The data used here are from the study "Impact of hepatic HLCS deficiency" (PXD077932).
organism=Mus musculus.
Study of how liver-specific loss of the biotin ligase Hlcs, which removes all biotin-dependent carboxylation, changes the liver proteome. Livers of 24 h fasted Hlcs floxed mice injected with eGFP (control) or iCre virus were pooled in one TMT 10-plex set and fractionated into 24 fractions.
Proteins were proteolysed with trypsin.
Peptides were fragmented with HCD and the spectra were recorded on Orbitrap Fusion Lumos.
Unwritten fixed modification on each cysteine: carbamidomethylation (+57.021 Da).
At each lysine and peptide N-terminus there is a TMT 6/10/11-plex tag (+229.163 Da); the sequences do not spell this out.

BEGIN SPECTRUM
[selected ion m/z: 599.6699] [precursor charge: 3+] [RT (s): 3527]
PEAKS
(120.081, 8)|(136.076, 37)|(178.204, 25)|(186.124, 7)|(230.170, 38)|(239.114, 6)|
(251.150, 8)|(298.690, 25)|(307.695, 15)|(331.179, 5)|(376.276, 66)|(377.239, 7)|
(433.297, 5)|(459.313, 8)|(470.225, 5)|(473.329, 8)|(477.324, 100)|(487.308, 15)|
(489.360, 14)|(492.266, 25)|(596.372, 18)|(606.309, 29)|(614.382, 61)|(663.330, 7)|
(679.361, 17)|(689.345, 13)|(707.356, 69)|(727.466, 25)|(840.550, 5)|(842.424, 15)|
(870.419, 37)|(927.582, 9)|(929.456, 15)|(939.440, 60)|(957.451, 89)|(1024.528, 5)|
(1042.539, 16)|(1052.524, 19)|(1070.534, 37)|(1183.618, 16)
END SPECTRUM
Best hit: FDNTYSLLHTK
Certainty: confident
PTMs: only the fixed ones; Chemical formula: C77[13C]8H131N17[15N]2O23; Monoisotopic mass: 1795.9874 Da; Matched intensity: 90%; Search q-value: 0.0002; Protein: SEC14-like protein 4 (Sec14l4, Q8R0F9); Position in protein: 365-375; Neutral mass: 1795.988 Da; Order taken from the database: none
Peak assignments: 120.08: imm F | 136.08: imm Y | 230.17: cleaved tag | 239.11: int(HT) | 251.15: int(LH) | 298.69: y3-H2O 2+ | 307.70: y3 2+ | 376.28: y1 | 377.24: b1 | 459.31: y2-H2O | 477.32: y2 | 492.27: b2 | 596.37: y3-H2O | 606.31: b3 | 614.38: y3 | 679.36: a4 | 689.35: b4-H2O | 707.36: b4 | 727.47: y4 | 840.55: y5 | 842.42: a5 | 870.42: b5 | 927.58: y6 | 929.46: a6 | 939.44: b6-H2O | 957.45: b6 | 1042.54: a7 | 1052.52: b7-H2O | 1070.53: b7 | 1183.62: b8